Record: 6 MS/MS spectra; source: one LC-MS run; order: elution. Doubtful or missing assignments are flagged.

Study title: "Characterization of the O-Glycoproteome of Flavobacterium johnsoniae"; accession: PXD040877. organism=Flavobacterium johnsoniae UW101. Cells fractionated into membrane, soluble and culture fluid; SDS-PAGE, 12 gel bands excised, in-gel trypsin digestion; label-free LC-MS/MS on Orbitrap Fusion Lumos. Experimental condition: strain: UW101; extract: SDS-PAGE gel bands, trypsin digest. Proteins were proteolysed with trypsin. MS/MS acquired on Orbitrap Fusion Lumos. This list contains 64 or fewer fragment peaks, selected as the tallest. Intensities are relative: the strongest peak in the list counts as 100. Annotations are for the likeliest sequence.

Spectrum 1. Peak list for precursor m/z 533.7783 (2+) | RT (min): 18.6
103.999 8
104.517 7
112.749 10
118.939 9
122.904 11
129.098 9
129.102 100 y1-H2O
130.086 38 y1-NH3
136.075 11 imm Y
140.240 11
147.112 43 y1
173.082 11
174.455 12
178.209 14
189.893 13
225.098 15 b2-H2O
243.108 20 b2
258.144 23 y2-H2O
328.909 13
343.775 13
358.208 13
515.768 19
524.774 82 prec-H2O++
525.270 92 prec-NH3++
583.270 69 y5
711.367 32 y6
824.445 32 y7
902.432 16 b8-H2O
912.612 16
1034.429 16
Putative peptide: QNLKGSYEK (confidence 90%)
Elemental formula: C46H75N13O16
Calculated monoisotopic mass: 1065.5455 Da
Error: -3.2 ppm
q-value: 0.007
Species: Flavobacterium johnsoniae

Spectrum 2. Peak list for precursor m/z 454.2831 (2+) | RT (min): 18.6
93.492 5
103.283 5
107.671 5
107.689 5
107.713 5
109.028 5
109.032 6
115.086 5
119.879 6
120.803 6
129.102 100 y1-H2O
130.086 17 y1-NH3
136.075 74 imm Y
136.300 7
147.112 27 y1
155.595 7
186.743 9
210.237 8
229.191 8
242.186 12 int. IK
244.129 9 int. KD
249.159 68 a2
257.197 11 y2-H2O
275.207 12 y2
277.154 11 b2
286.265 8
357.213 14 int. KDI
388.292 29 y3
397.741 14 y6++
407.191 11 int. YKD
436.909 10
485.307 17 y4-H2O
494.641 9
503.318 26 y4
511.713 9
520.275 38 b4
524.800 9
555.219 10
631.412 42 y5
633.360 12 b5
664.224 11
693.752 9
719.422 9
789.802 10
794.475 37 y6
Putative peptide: LYKDIKK (confidence 95%)
Elemental formula: C43H74N10O11
Calculated monoisotopic mass: 906.5539 Da
Error: -2.4 ppm
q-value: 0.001
Species: Flavobacterium johnsoniae

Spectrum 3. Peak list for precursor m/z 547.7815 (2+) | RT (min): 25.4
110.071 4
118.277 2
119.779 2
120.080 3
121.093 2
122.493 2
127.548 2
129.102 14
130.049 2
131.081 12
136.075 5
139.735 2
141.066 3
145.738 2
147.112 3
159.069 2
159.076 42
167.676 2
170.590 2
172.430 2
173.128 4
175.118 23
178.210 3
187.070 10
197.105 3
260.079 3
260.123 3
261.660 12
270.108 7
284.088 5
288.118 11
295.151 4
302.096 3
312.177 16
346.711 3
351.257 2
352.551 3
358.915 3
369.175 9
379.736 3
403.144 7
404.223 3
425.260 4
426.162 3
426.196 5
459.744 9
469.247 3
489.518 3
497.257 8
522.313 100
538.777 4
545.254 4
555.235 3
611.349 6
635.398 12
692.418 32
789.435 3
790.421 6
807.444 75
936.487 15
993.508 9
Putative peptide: not identified

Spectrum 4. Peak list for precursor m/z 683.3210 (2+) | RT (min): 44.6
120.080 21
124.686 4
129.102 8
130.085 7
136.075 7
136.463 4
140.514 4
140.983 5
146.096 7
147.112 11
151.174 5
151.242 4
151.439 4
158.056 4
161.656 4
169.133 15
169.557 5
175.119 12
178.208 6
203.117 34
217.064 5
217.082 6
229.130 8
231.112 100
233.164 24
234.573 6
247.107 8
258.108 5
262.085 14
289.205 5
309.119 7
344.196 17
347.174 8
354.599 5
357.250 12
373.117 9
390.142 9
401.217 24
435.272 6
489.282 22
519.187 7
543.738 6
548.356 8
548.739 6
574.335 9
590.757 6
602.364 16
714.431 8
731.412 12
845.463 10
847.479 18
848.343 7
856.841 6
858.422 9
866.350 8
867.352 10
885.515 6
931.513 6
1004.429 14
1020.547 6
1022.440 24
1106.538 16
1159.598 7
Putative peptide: unassigned

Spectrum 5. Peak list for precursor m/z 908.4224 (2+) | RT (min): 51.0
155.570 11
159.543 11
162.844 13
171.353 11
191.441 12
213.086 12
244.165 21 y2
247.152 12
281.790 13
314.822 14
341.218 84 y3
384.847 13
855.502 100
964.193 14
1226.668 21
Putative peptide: SDNSDLYDVFTAFPPK (confidence 60%)

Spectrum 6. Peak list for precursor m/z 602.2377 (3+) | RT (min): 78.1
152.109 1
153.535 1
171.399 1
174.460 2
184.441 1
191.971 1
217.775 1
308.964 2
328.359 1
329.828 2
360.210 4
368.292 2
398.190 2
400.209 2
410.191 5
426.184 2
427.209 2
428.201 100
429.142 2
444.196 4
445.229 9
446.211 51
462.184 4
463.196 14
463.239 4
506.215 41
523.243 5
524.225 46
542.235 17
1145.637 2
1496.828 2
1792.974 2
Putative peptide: no peptide assigned